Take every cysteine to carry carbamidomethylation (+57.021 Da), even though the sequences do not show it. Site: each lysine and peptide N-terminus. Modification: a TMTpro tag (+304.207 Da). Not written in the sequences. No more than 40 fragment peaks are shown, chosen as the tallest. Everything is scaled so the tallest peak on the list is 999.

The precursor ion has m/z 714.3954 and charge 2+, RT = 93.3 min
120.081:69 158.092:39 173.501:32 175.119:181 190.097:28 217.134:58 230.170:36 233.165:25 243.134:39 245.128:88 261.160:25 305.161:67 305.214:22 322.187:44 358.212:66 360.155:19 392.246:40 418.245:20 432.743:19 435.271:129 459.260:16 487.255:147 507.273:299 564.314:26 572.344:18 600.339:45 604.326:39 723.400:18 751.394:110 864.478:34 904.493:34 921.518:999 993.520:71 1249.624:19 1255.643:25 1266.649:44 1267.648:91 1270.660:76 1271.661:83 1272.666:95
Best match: SDPFLEIFR (secure, 99%)
Mods: only the fixed ones
Chemical formula: C61[13C]7H103N13[15N]2O18
Monoisotopic mass: 1426.7781 Da
Precursor error: -1.3 ppm
Explained intensity: 83%
Bond coverage: 8 of 8
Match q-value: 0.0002
Species: Rattus norvegicus
Precursor neutral mass: 1426.776 Da
Order not shown by the fragments: none
Marked peaks:
120.081 69 imm(F)
158.092 39 y1-NH3
173.501 32 ?
175.119 181 y1
190.097 28 ?
217.134 58 internal PF-CO
230.170 36 ?
233.165 25 internal FL-CO
243.134 39 internal LE
245.128 88 internal PF
261.160 25 internal FL
305.161 67 y2-NH3
305.214 22 whole tag
322.187 44 y2
358.212 66 internal PFL
360.155 19 internal DPF
392.246 40 b1
418.245 20 y3-NH3
432.743 19 ?
435.271 129 y3
459.260 16 ?
487.255 147 internal PFLE
507.273 299 b2
564.314 26 y4
572.344 18 ?
600.339 45 internal PFLEI
604.326 39 b3
723.400 18 a4
751.394 110 b4
864.478 34 b5
904.493 34 y7-NH3
921.518 999 y7
993.520 71 b6
1249.624 19 ?
1255.643 25 ?
1266.649 44 ?
1267.648 91 ?
1270.660 76 ?
1271.661 83 ?
1272.666 95 ?

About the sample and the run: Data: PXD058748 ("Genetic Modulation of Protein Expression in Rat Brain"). The sample under study is from Rattus norvegicus. Experimental condition: material: whole brain. Digestion was done with trypsin. How were the spectra acquired? On Orbitrap Fusion, using HCD.